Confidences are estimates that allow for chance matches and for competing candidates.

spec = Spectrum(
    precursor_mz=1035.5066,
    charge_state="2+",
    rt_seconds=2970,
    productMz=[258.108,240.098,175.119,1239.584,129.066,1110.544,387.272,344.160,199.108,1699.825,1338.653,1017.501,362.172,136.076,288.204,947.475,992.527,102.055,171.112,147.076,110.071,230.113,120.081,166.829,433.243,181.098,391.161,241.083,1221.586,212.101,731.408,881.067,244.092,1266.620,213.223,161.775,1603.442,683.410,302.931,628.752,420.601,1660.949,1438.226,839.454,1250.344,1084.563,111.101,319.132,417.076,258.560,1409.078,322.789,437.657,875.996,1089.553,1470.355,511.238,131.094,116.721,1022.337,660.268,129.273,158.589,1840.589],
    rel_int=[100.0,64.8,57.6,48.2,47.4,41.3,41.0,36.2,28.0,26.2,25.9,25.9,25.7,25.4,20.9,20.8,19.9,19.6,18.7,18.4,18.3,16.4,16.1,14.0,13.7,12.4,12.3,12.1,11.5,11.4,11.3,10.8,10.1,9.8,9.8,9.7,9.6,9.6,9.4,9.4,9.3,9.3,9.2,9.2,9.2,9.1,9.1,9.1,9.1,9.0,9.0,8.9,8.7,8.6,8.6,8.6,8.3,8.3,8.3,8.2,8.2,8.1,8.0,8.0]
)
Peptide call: EQIPTYVEYSEQTDVLR
Confidence: very high
Modifications: none; Chemical formula: C91H140N22O33; Precursor mass error: +1.6 ppm; Bond coverage: 10 of 16; Source protein: Phospholipase B-like 1 (PLBD1, Q6P4A8); Protein's organism: Homo sapiens; Measured neutral mass: 2068.999 Da; Residues the ladder does not order: E1-Q2, P4-Y6, S10-E11, Q12-D14
Peak annotations: a1 (102.055); Y immonium (136.076); internal-PT-CO (171.112); y1 (175.119); internal-PT-H2O (181.098); internal-PT (199.108); a2 (230.113); b2-H2O (240.098); b2-NH3 (241.083); b2 (258.108); y2 (288.204); internal-PTY-H2O (344.160); internal-PTY (362.172); y3 (387.272); y6 (731.408); y8 (947.475); y9 (1110.544); y10-H2O (1221.586); y10 (1239.584); y11 (1338.653); y14 (1699.825)

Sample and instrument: The sample comes from Homo sapiens. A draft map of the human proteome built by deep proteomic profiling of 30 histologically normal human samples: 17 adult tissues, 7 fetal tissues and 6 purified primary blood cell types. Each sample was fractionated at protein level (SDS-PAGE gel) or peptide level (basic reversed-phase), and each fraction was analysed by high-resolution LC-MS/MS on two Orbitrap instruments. Sample details: clinical group: histologically normal; time: adult; material: B cells; extract: basic reversed-phase peptide fractionation; method: basic reversed-phase fractionation, LTQ Orbitrap Velos; fraction: 20. Precursors were fragmented using HCD.